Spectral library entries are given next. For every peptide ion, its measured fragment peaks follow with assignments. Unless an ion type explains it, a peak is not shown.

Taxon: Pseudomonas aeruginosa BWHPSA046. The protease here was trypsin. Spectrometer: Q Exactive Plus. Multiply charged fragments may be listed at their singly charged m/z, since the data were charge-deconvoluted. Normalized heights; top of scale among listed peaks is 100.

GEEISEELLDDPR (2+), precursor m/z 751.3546
(159.076; 8.9) = a2
(175.119; 11.2) = y1
(187.071; 26.4) = b2
(201.124; 3.2) = internal IS
(215.139; 12.3) = internal EI-CO
(243.132; 6.9) = internal EI
(272.171; 100.0) = y2
(298.103; 6.7) = b3-H2O
(316.113; 30.5) = b3
(615.308; 6.6) = y5
(728.391; 8.8) = y6
(857.435; 11.9) = y7
(986.474; 3.6) = y8
(1073.507; 39.5) = y9
Probability: 99%